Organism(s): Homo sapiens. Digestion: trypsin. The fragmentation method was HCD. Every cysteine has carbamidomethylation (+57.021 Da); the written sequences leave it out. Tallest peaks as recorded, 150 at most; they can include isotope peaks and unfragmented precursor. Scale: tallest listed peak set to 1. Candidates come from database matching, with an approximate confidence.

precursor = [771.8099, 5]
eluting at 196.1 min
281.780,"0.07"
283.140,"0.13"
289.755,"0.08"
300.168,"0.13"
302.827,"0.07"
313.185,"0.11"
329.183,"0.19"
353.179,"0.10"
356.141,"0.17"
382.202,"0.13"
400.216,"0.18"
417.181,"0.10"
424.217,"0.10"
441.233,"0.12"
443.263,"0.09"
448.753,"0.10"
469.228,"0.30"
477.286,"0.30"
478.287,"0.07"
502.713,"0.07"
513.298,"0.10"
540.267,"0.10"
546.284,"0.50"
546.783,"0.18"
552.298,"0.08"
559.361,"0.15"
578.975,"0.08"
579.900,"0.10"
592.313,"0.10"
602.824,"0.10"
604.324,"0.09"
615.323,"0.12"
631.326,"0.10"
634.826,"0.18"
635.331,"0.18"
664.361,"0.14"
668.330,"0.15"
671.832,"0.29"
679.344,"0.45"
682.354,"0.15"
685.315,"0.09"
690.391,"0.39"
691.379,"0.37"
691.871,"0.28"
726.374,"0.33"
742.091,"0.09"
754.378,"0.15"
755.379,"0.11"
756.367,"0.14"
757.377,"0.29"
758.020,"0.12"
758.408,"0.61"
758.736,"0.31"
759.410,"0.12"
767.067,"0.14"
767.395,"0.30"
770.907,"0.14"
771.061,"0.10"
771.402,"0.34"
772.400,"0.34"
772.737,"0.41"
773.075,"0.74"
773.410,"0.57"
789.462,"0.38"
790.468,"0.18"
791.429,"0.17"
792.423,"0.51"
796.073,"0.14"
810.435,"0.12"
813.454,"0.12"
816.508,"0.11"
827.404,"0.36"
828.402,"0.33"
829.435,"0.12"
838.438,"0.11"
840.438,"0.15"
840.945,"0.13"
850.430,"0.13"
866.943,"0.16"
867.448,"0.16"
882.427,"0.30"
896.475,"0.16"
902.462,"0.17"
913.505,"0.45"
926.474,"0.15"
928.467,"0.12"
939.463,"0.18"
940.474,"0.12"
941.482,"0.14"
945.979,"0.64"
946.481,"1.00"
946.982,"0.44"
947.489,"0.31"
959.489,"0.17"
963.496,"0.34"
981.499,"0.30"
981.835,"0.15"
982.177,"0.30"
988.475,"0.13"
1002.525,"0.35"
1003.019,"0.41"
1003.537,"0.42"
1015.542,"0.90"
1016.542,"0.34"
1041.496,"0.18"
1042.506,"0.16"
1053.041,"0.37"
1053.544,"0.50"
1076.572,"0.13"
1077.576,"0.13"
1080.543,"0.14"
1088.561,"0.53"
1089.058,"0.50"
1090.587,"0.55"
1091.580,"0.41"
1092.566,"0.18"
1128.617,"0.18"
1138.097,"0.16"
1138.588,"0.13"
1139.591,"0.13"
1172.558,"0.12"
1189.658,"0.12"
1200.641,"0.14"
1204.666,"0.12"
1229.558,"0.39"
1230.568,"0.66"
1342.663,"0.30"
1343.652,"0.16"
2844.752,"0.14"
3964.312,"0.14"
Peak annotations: 946.481 = y18++ 13C | 945.979 = y18++ | 1088.561 = y21++ | 792.423 = y7 | 1053.544 = y20++ 13C | 1089.058 = y21++ 13C | 679.344 = y6 | 913.505 = b8 | 946.982 = y18++ 13C2 | 1003.019 = y19++ 13C | 691.379 = b12++ | 1053.041 = y20++ | 1002.525 = y19++ | 947.489 = y18++ 13C3 | 981.499 = y28+++ | 469.228 = PEEI internal | 477.286 = y4 | 982.177 = y28+++ 13C2 | 635.331 = b11++ 13C | 400.216 = QVAT internal | 634.826 = b11++ | 356.141 = PEE internal | 902.462 = y17++ | 866.943 = y16++ | 1138.097 = y22++ | 867.448 = y16++ 13C | 896.475 = b8-NH3 | 840.438 = b15++ | 981.835 = y28+++ 13C | 682.354 = b12-H2O++ | 300.168 = b2 | 1076.572 = y10 | 840.945 = b15++ 13C | 1077.576 = y10 13C | 283.140 = b2-NH3 | 1189.658 = y11 | 313.185 = SKP internal | 592.313 = y5 | 540.267 = PEEIA internal | 478.287 = y4 13C
Top candidate: [Carbamyl]-KQSKPVTTPEEIAQVATISANGDKEIGNIISDAMKK (90%)
Molecular formula: C164H280N46O58S | Calculated mass: 3854.0095 Da | Precursor mass error: +0.9 ppm | Backbone bonds with an ion: 17 of 35 | Source protein: 60 kDa heat shock protein, mitochondrial (HSPD1, P10809) | Position in protein: 157-192 | Taxon: Homo sapiens | Observed mass: 3854.013 Da